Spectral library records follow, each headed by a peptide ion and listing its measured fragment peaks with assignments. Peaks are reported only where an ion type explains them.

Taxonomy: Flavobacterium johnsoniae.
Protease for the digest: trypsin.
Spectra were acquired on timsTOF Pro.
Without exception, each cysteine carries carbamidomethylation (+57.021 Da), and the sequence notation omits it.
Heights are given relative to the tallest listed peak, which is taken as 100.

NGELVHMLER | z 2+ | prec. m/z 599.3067
  pk 301.112 29 [b3+]
  pk 414.204 21 [b4+]
  pk 548.282 17 [y4+]
  pk 590.792 8 [p-NH3++]
  pk 685.348 87 [y5+]
  pk 781.375 10 [b7+]
  pk 784.413 32 [y6+]
  pk 897.494 4 [y7+]
  pk 1197.611 100 [p+]
Estimated confidence: secure

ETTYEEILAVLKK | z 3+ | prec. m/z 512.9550
  pk 237.123 15 [internal TY-CO]
  pk 265.120 8 [internal TY]
  pk 284.199 6 [internal LAV]
  pk 372.175 19 [internal EEI]
  pk 388.288 36 [y3+]
  pk 392.788 7 [y7++]
  pk 394.161 12 [internal TYE]
  pk 402.574 7 [y10+++]
  pk 422.156 24 [internal YEE]
  pk 477.197 10 [b4-H2O+]
  pk 487.355 44 [y4+]
  pk 558.396 100 [y5+]
  pk 603.360 24 [y10++]
  pk 653.893 8 [y11++]
  pk 671.482 32 [y6+]
  pk 695.898 5 [y12-NH3++]
  pk 753.292 8 [b6+]
  pk 784.572 8 [y7+]
  pk 866.369 5 [b7+]
  pk 913.607 25 [y8+]
  pk 1042.650 86 [y9+]
Estimated confidence: secure

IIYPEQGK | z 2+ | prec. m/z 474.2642
  pk 332.188 6 [y3+]
  pk 361.179 6 [y6++]
  pk 412.181 10 [internal PEQG]
  pk 443.218 4 [y4-H2O+]
  pk 461.240 5 [y4+]
  pk 558.289 100 [y5+]
  pk 703.328 3 [y6-H2O+]
  pk 704.338 14 [y6-NH3+]
  pk 721.355 74 [y6+]
  pk 834.433 7 [y7+]
Estimated confidence: secure

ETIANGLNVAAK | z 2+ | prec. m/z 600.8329
  pk 218.149 56 [y2+]
  pk 289.187 60 [y3+]
  pk 316.183 31 [a3+]
  pk 327.202 24 [internal LNV]
  pk 415.221 12 [b4+]
  pk 502.299 23 [y5+]
  pk 672.402 17 [y7+]
  pk 681.367 22 [b7-H2O+]
  pk 769.413 65 [y8-NH3+]
  pk 786.442 100 [y8+]
  pk 840.455 26 [y9-NH3+]
  pk 857.475 18 [y9+]
Estimated confidence: secure

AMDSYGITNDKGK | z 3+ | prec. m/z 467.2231
  pk 386.203 20 [internal GITN]
  pk 423.150 25 [internal DSYG]
  pk 459.215 21 [internal TNDK]
  pk 498.265 18 [y9++]
  pk 541.775 10 [y10++]
  pk 561.301 26 [y5+]
  pk 599.289 39 [y11++]
  pk 662.345 100 [y6+]
  pk 832.449 67 [y8+]
Estimated confidence: secure